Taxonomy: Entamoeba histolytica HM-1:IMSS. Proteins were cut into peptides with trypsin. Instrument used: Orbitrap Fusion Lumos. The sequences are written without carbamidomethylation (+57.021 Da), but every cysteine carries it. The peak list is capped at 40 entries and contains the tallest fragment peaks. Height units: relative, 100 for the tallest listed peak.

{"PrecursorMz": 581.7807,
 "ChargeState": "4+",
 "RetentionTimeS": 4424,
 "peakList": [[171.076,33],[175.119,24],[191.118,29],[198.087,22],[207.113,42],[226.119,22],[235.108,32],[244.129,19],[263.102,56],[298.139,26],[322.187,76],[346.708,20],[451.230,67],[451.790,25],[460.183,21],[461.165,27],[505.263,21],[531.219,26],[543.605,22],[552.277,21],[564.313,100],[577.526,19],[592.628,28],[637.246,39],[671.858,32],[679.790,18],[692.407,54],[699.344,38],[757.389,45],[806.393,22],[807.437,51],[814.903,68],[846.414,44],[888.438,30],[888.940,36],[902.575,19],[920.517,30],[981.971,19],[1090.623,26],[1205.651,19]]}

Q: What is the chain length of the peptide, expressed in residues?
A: Its length is 20 residues.

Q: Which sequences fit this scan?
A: QSFDAFDGNHDGILDKLEFR - near certain, 99%

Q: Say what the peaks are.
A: {"y_1": 175.12, "b_2-H2O": 198.09, "int(SF-CO)": 207.11, "y_3²⁺": 226.12, "int(SF)": 235.11, "int(DK)": 244.13, "int(FD)": 263.10, "y_2": 322.19, "y_5²⁺": 346.71, "y_3": 451.23, "b_4-H2O": 460.18, "b_4-NH3": 461.17, "y_13³⁺": 505.26, "b_5-H2O": 531.22, "y_14³⁺": 543.61, "y_4": 564.31, "precursor-NH3⁴⁺": 577.53, "y_15³⁺": 592.63, "b_12-H2O²⁺": 637.25, "y_11²⁺": 671.86, "y_5": 692.41, "y_13²⁺": 757.39, "y_14-NH3²⁺": 806.39, "y_6": 807.44, "y_14²⁺": 814.90, "y_15²⁺": 888.44, "y_15²⁺ 13C": 888.94, "y_7": 920.52, "y_9": 1090.62, "y_10": 1205.65}

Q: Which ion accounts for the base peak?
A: The ion y_4 gives the peak at m/z 564.313; it corresponds to the last 4 residues (LEFR), charge 1+.

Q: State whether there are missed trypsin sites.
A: The count is 1, after K16.

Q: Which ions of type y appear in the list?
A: y1, y2, y3, y4, y5, y6, y7, y9, y10, y11, y13, y14 and y15.